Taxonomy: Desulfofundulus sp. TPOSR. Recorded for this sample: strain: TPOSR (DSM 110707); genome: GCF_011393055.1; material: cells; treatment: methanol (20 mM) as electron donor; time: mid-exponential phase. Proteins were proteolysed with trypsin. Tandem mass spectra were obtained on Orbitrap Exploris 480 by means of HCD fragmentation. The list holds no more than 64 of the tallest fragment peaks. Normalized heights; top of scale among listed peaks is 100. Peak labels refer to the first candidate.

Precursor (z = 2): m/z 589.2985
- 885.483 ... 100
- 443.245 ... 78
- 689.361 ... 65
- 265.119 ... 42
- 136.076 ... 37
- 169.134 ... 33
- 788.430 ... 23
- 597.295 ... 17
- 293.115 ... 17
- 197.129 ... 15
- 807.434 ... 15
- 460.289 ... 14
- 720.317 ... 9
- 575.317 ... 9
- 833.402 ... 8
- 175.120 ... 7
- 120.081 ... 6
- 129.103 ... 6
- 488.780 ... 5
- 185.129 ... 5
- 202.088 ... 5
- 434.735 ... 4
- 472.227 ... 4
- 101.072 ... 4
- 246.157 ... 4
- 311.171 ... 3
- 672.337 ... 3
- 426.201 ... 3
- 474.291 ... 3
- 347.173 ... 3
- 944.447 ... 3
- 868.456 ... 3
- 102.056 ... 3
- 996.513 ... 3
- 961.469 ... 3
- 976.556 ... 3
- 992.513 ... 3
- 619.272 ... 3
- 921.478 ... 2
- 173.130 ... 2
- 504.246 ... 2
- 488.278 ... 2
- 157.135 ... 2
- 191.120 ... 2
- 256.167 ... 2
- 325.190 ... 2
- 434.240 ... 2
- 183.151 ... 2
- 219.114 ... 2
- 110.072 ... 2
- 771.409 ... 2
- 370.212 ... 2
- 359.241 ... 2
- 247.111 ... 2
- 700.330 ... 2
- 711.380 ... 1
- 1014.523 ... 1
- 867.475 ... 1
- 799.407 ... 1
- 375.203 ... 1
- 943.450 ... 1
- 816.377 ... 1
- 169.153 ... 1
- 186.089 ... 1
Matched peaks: 175.120 -> y1; 246.157 -> y2; 359.241 -> y3; 460.289 -> y4; 575.317 -> y5; 689.361 -> y6; 788.430 -> y7; 885.483 -> y8; 443.245 -> y8++; 1014.523 -> y9; 293.115 -> b2; 672.337 -> y6-NH3; 771.409 -> y7-NH3; 867.475 -> y8-H2O; 868.456 -> y8-NH3; 434.240 -> y8-H2O++; 434.735 -> y8-NH3++; 996.513 -> y9-H2O; 265.119 -> a2; 157.135 -> int. LA-CO; 169.134 -> int. PV-CO; 185.129 -> int. LA; 197.129 -> int. PV; 311.171 -> int. PVN; 426.201 -> int. PVND; 102.056 -> immonium E; 136.076 -> immonium Y
Assignment: YEPVNDTLAR
Reliability: 99%
Share of listed intensity explained: 78%; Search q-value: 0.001; Neutral mass: 1176.582 Da; Residues whose order the peaks leave open: none